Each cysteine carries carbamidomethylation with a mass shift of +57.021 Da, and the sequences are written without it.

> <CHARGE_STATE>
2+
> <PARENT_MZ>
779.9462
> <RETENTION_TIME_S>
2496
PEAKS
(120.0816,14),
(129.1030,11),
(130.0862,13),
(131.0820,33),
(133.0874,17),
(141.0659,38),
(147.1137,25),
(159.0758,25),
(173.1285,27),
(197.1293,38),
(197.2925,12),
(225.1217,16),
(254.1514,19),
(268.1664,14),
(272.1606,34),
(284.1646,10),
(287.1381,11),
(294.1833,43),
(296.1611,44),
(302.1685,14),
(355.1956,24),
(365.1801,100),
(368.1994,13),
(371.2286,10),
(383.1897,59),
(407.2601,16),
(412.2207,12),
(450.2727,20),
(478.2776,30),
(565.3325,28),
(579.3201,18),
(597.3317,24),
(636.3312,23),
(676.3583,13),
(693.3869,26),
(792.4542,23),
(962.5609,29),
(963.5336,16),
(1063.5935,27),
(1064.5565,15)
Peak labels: 147.1137: y1; 294.1833: y2; 407.2601: y3; 565.3325: y5; 693.3869: y6; 792.4542: y7; 962.5609: y9; 1063.5935: y10; 225.1217: b2; 296.1611: b3; 383.1897: b4; 597.3317: b6; 129.1030: y1-H2O; 130.0862: y1-NH3; 676.3583: y6-NH3; 365.1801: b4-H2O; 579.3201: b6-H2O; 636.3312: b7-H2O; 1064.5565: b11-NH3; 197.1293: a2; 268.1664: a3; 355.1956: a4; 131.0820: int(AS-CO); 141.0659: int(AS-H2O); 159.0758: int(AS); 272.1606: int(IAS); 302.1685: int(SLT); 371.2286: int(TGLV); 120.0816: imm F
Putative peptide: (-17.03)-QIASLTGLVQSALFK
Match probability: 99%
Mods: cyclisation to pyroglutamate on the N-terminus; Formula: C72H119N17O21; Precursor error: +0.8 ppm; Intensity explained: 81%; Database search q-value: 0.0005; Precursor neutral mass: 1557.878 Da; Residues the ladder does not order: Q1-I2, G7-L8, S11-A12

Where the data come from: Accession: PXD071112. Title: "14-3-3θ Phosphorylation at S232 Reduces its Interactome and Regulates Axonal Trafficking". The sample under study is from Mus musculus. Recorded for this sample: material: cerebral cortex; genotype: 14-3-3θ S232A knock-in; sex: male; time: 3 months of age; extract: anti-14-3-3θ immunoprecipitation. Enzyme used for proteolysis: trypsin. The instrument was LTQ Orbitrap Velos, and the fragmentation method was HCD.